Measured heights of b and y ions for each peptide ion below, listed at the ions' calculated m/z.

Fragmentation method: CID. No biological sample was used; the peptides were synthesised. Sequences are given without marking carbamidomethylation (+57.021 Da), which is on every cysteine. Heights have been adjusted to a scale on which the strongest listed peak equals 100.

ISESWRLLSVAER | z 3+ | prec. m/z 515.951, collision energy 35
(152.5844; 1) "y2++"
(175.1190; 2) "y1"
(188.1030; 1) "y3++"
(201.1234; 9) "b2"
(237.6372; 1) "y4++"
(281.1532; 2) "y5++"
(304.1616; 2) "y2"
(330.1660; 1) "b3"
(337.6952; 1) "y6++"
(375.1987; 10) "y3"
(380.1928; 2) "b6++"
(394.2372; 1) "y7++"
(417.1980; 2) "b4"
(436.7349; 6) "b7++"
(472.2878; 4) "y8++"
(474.2671; 8) "y4"
(493.2769; 15) "b8++"
(536.7929; 4) "b9++"
(561.2991; 37) "y5"
(565.3275; 12) "y9++"
(586.3271; 3) "b10++"
(603.2773; 1) "b5"
(608.8435; 17) "y10++"
(621.8457; 2) "b11++"
(673.3647; 100) "y11++"
(674.3832; 25) "y6"
(686.3670; 1) "b12++"
(716.8808; 83) "y12++"
(759.3784; 2) "b6"
(787.4672; 6) "y7"
(872.4625; 5) "b7"
(943.5684; 1) "y8"
(985.5466; 2) "b8"
(1072.5786; 1) "b9"
(1129.6477; 1) "y9"
(1171.6470; 1) "b10"
(1242.6841; 1) "b11"

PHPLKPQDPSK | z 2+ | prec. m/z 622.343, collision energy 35
(234.1448; 1) "y2"
(235.1190; 43) "b2"
(287.1790; 1) "b5++"
(331.1976; 17) "y3"
(332.1717; 2) "b3"
(400.2191; 1) "y7++"
(445.2558; 4) "b4"
(446.2245; 1) "y4"
(457.2481; 1) "b8++"
(505.2875; 12) "y9++"
(549.2905; 1) "b10++"
(573.3508; 10) "b5"
(574.2831; 6) "y5"
(670.4035; 1) "b6"
(671.3359; 12) "y6"
(798.4621; 1) "b7"
(799.4308; 3) "y7"
(912.5149; 2) "y8"
(913.4890; 23) "b8"
(1009.5677; 100) "y9"
(1010.5418; 40) "b9"
(1097.5739; 1) "b10"
(1146.6266; 1) "y10"

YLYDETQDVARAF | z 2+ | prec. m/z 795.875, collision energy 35
(237.1234; 1) "y2"
(277.1547; 8) "b2"
(393.2245; 29) "y3"
(403.7114; 1) "y7++"
(440.2180; 4) "b3"
(454.2352; 1) "y8++"
(464.2616; 36) "y4"
(555.2449; 8) "b4"
(563.3300; 13) "y5"
(576.2700; 1) "y10++"
(657.8017; 22) "y11++"
(677.8173; 100) "b11++"
(678.3569; 100) "y6"
(684.2875; 6) "b5"
(713.3359; 40) "b12++"
(785.3352; 3) "b6"
(806.4155; 11) "y7"
(907.4632; 20) "y8"
(913.3938; 7) "b7"
(1028.4208; 10) "b8"
(1036.5059; 11) "y9"
(1127.4891; 19) "b9"
(1151.5327; 21) "y10"
(1198.5262; 20) "b10"
(1314.5961; 21) "y11"
(1354.6273; 9) "b11"
(1425.6644; 1) "b12"
(1427.6802; 1) "y12"

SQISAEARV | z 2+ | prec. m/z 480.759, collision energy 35
(216.0979; 69) "b2"
(237.6372; 1) "y4++"
(274.1874; 5) "y2"
(316.6718; 1) "y6++"
(329.1819; 35) "b3"
(345.2245; 18) "y3"
(373.2138; 3) "y7++"
(416.2140; 9) "b4"
(422.2196; 49) "b8++"
(437.2431; 2) "y8++"
(474.2671; 4) "y4"
(487.2511; 3) "b5"
(545.3042; 24) "y5"
(616.2937; 4) "b6"
(632.3362; 100) "y6"
(687.3308; 3) "b7"
(745.4203; 96) "y7"
(843.4319; 2) "b8"
(873.4789; 1) "y8"

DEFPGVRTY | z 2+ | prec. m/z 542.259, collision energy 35
(182.0812; 1) "y1"
(245.0768; 35) "b2"
(283.1288; 3) "y2"
(298.1635; 1) "y5++"
(346.6899; 20) "y6++"
(392.1452; 40) "b3"
(401.1981; 1) "b7++"
(420.2242; 34) "y7++"
(439.2299; 13) "y3"
(451.7220; 1) "b8++"
(484.7455; 1) "y8++"
(489.1980; 2) "b4"
(538.2984; 1) "y4"
(595.3198; 5) "y5"
(645.2878; 10) "b6"
(692.3726; 100) "y6"
(801.3890; 4) "b7"
(839.4410; 13) "y7"
(902.4366; 3) "b8"
(968.4836; 1) "y8"

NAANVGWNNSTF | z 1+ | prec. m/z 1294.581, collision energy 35
(371.1674; 1) "b4"
(468.2089; 2) "y4"
(470.2358; 6) "b5"
(527.2573; 3) "b6"
(582.2518; 12) "y5"
(713.3365; 24) "b7"
(768.3311; 25) "y6"
(825.3526; 77) "y7"
(827.3795; 19) "b8"
(924.4210; 100) "y8"
(941.4224; 30) "b9"
(1028.4545; 40) "b10"
(1038.4640; 58) "y9"
(1109.5011; 38) "y10"
(1129.5021; 42) "b11"
(1180.5382; 12) "y11"

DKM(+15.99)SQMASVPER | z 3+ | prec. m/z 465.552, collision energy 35
(175.1190; 4) "y1"
(196.0859; 1) "b3++"
(201.1108; 10) "y3++"
(244.1292; 5) "b2"
(294.1610; 4) "y5++"
(303.6312; 4) "b5++"
(304.1616; 3) "y2"
(329.6796; 4) "y6++"
(369.1515; 10) "b6++"
(395.1998; 12) "y7++"
(401.2143; 100) "y3"
(404.6700; 43) "b7++"
(448.1860; 41) "b8++"
(459.2291; 40) "y8++"
(478.1966; 1) "b4"
(497.7202; 52) "b9++"
(500.2827; 9) "y4"
(502.7451; 5) "y9++"
(546.2466; 1) "b10++"
(576.2628; 2) "y10++"
(587.3148; 42) "y5"
(606.2552; 7) "b5"
(610.7679; 4) "b11++"
(640.3103; 7) "y11++"
(658.3519; 13) "y6"
(737.2957; 6) "b6"
(789.3923; 2) "y7"
(808.3328; 4) "b7"
(895.3648; 3) "b8"
(994.4332; 2) "b9"

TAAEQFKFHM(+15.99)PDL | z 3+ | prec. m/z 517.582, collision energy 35
(173.0921; 5) "b2"
(244.1292; 1) "b3"
(247.1288; 1) "y2"
(314.6416; 1) "y5++"
(344.1816; 2) "y3"
(373.1718; 1) "b4"
(388.1758; 1) "y6++"
(452.2233; 1) "y7++"
(462.2347; 1) "b8++"
(491.2170; 1) "y4"
(501.2303; 1) "b5"
(525.7575; 1) "y8++"
(530.7642; 1) "b9++"
(589.7868; 2) "y9++"
(604.2819; 2) "b10++"
(628.2759; 1) "y5"
(648.2988; 1) "b6"
(652.8082; 1) "b11++"
(654.3081; 8) "y10++"
(689.8267; 100) "y11++"
(725.3452; 11) "y12++"
(775.3444; 1) "y6"
(776.3937; 1) "b7"
(903.4393; 1) "y7"
(923.4622; 1) "b8"
(1050.5077; 1) "y8"
(1060.5210; 1) "b9"

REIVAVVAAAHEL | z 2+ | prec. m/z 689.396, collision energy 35
(261.1445; 1) "y2"
(286.1510; 1) "b2"
(306.1610; 1) "y6++"
(334.7081; 1) "b6++"
(384.2423; 2) "b7++"
(398.2034; 8) "y3"
(399.2350; 2) "b3"
(419.7609; 6) "b8++"
(455.2794; 6) "b9++"
(469.2405; 4) "y4"
(490.7980; 2) "b10++"
(498.3035; 2) "b4"
(540.2776; 4) "y5"
(559.3275; 31) "b11++"
(569.3406; 2) "b5"
(611.3148; 5) "y6"
(611.3455; 5) "y12++"
(623.8488; 100) "b12++"
(668.4090; 7) "b6"
(710.3832; 3) "y7"
(767.4774; 8) "b7"
(809.4516; 1) "y8"
(838.5145; 7) "b8"
(880.4887; 1) "y9"
(909.5516; 11) "b9"
(979.5571; 1) "y10"
(980.5887; 37) "b10"
(1092.6411; 1) "y11"
(1117.6477; 7) "b11"
(1221.6837; 1) "y12"
(1246.6902; 1) "b12"